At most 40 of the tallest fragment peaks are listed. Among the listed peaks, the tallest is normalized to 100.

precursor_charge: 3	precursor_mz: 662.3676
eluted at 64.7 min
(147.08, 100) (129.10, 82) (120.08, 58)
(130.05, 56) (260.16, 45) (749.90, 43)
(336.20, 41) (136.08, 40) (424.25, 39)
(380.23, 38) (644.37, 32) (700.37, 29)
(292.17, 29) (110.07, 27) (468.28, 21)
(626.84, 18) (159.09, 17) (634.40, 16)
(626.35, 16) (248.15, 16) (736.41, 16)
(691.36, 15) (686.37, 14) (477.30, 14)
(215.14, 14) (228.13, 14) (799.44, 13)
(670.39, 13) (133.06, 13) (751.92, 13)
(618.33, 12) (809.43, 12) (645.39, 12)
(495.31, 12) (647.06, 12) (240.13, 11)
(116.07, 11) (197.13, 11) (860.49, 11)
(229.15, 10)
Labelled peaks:
mz,ion
110.07,Imm-H
120.08,Imm-F
130.05,y1-NH3
136.08,Imm-Y
147.08,y1
228.13,int. VQ
240.13,b2
260.16,y2
626.84,b10++
691.36,b11-H2O++
700.37,b11++
749.90,b12++
799.44,b13++
809.43,y13++
860.49,b7
Proposed sequence: [Gln->pyro-Glu]-QKKEIHLYQTFVVQLQ
Probability correct: 0.99
Modifications: cyclisation to pyroglutamate on the N-terminus | Chemical formula: C93H145N23O25 | Calculated monoisotopic mass: 1984.0782 Da | Mass error: +1.4 ppm | Intensity explained: 48% | Cleavages seen: 9 of 15 | Source protein: Cytokine receptor common subunit gamma (IL2RG, P31785) | Organism: Homo sapiens

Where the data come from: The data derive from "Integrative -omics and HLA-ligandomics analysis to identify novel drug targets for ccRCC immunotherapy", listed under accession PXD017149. Sample: Homo sapiens. Conditions of this sample: material: tumor tissue; clinical group: clear cell renal cell carcinoma; extract: HLA class II peptides (Tü39 and L243 immunoprecipitation). The peptides were analyzed without enzymatic digestion. Fragment spectra were generated by HCD and measured on LTQ Orbitrap.